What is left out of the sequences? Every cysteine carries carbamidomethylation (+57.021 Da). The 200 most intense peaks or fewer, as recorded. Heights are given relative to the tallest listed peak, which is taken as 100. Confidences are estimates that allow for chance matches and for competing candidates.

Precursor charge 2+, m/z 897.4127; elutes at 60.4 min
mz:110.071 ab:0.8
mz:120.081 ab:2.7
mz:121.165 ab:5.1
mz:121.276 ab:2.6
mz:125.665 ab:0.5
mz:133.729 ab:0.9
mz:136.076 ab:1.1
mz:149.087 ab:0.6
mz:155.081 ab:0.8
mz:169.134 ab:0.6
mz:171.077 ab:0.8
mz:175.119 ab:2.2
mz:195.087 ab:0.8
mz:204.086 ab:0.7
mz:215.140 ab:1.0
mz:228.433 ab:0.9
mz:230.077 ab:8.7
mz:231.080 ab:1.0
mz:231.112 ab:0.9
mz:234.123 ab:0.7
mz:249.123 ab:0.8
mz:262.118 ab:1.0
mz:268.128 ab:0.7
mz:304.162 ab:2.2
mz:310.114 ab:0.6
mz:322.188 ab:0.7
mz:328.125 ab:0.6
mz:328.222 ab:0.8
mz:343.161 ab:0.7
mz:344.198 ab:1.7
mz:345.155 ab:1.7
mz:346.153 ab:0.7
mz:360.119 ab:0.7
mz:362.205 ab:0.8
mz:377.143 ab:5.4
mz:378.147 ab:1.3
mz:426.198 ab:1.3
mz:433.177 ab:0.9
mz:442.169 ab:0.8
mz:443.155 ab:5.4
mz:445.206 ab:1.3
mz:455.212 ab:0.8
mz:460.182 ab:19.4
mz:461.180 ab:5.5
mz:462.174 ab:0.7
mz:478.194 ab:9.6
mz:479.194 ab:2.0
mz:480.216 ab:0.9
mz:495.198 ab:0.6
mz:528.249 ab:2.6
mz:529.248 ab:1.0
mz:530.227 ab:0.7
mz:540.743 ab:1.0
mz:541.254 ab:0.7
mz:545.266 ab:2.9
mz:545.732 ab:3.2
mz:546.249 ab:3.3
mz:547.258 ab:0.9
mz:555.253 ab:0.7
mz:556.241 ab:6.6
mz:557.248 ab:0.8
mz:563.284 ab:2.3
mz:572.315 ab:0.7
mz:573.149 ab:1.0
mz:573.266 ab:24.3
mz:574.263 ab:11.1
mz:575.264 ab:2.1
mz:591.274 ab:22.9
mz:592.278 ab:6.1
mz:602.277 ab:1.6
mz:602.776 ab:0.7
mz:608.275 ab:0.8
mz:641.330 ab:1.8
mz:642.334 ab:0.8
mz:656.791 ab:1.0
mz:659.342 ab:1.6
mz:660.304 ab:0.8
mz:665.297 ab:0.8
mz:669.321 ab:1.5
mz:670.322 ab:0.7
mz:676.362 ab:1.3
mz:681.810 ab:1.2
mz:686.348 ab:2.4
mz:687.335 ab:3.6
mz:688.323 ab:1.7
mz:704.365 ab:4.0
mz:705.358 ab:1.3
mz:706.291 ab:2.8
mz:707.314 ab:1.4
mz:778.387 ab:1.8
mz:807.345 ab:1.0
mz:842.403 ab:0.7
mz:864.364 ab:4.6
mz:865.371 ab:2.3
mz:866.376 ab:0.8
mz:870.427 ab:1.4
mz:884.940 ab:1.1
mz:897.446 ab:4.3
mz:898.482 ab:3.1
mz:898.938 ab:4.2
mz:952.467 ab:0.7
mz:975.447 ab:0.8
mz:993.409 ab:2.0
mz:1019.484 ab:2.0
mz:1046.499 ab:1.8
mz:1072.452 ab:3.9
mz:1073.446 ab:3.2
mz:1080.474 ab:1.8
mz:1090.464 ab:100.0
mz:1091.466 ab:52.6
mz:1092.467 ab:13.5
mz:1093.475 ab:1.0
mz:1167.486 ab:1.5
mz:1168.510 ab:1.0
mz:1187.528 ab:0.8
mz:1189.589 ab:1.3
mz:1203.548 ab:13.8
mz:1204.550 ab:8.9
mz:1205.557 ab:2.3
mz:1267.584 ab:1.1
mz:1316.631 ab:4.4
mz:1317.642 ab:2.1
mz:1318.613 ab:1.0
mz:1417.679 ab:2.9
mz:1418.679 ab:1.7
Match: unknown

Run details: The sample was sourced from Rattus norvegicus. Experimental condition: material: decellularized polycaprolactone fiber reinforced biotube. The sample was digested using trypsin. Recorded with HCD fragmentation (instrument: Orbitrap Fusion).